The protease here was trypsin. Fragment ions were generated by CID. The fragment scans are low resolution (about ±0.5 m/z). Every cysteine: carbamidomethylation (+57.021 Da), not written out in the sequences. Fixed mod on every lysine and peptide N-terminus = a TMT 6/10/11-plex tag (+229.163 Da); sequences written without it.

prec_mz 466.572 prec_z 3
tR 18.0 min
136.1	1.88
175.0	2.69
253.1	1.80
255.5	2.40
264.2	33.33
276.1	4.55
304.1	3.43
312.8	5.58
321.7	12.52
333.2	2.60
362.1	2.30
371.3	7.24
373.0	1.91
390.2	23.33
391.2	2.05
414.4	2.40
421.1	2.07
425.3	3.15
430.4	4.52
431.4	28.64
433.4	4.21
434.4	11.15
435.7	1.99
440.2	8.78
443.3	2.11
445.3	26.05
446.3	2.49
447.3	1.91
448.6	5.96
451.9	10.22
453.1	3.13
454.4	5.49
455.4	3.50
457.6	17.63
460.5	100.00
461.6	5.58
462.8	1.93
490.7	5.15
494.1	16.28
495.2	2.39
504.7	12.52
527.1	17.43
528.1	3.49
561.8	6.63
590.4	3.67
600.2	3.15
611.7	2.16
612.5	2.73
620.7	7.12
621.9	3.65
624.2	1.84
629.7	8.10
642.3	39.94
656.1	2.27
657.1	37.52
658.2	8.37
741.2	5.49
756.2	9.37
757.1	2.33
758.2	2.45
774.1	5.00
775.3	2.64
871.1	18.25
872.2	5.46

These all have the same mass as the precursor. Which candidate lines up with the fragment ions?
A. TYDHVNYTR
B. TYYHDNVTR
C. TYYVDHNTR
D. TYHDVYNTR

Choose C, TYYVDHNTR. For the b and y ions, the match counts are 6 for A, 10 for B, 17 for C and 8 for D.

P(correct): 0.99
Fragment ions:
ion	m/z
y1	175.0
y2	276.1
y3	390.2
y4	527.1
y4++	264.2
y5	642.3
y5++	321.7
y6	741.2
y6++	371.3
b2	494.1
b3	657.1
b4	756.2
b5	871.1
b6++	504.7
b7++	561.8
parent-H2O+++	460.5
y3 isotope	391.2
b2 isotope	495.2
y4 isotope	528.1
b3 isotope	658.2
b4 isotope	757.1
b5 isotope	872.2